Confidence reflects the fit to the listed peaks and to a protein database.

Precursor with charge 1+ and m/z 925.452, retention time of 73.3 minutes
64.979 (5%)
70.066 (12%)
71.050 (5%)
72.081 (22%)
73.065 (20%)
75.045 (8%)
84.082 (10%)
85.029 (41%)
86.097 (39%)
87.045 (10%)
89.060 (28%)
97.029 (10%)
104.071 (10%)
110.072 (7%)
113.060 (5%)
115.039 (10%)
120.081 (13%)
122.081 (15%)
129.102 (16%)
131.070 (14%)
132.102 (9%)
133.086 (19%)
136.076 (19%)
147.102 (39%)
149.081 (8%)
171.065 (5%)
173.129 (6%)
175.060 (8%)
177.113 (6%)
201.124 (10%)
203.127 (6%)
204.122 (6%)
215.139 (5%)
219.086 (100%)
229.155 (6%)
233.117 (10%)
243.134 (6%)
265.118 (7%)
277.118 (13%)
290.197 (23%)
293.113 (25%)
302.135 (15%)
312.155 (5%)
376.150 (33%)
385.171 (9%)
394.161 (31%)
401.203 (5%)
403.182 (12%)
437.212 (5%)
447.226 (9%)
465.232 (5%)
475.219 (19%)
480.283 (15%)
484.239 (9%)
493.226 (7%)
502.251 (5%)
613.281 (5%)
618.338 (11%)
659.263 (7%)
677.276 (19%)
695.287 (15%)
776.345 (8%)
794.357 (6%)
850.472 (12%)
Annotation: 132.10: y1 +L; 293.11: b2 +YE; 394.16: b3 +T; 493.23: b4 +V; 695.29: b6 +SD; 794.36: b7 +V; 475.22: b4-H2O; 677.28: b6-H2O; 776.35: b7-H2O; 265.12: a2; 465.23: a4; 302.14: VSD internal; 401.20: VSDV internal; 403.18: TVSD internal; 72.08: Imm-V; 86.10: Imm-L/I; 136.08: Imm-Y
Leading candidate: YETVSDVL, probability 98%
PTMs: none
Elemental formula: C41H64N8O16
Theoretical neutral mass: 924.4440 Da
Bond coverage: 5 of 7
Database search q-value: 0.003

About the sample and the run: The biological material was derived from Homo sapiens. The sample: strain: HMy2.C1R transfected with HLA-B*40:02; material: B lymphoblastoid cells; extract: HLA class I-bound peptides (W6/32 immunoaffinity, acid elution). Enzyme field: none; sample not digested. Acquired on Q Exactive with HCD.